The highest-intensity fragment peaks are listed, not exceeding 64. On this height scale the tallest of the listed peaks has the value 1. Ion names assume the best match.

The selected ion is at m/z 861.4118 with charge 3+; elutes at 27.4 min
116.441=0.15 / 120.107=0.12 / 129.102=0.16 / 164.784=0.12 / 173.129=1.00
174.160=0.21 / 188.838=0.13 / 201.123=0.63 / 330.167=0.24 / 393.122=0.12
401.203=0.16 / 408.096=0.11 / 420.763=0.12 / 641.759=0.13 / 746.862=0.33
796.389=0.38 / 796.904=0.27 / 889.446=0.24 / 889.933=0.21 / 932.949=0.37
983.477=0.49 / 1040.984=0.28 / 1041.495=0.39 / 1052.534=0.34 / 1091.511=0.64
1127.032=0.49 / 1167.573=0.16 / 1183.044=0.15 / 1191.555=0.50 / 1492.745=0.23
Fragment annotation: a2 at 173.129; y20^2+ at 1091.511; b2 at 201.123; y22^2+ at 1191.555; y18^2+ at 983.477; y21^2+ at 1127.032; y19^2+ isotope at 1041.495; y15^2+ at 796.389; y17^2+ at 932.949; y14^2+ at 746.862; y19^2+ at 1040.984; b3 at 330.167; y16^2+ at 889.446; y14 at 1492.745; b4 at 401.203; y1-18 at 129.102; b22^2+ at 1183.044
Matches: {"SLEATDTSWVAGEAPAREFAC(+71.04)TAK": "very low, 30%"}
Neutral mass: 2581.214 Da

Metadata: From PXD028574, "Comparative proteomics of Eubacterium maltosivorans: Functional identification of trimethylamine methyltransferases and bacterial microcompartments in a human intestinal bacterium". The specimen is from Eubacterium maltosivorans. Sample details: material: cells; medium: basal medium with 2.5 g/L peptone and 2.5 g/L yeast extract; time: late exponential phase. The protein sample was treated with trypsin for digestion. MS instrument: Orbitrap Exploris 480 | fragmentation: HCD.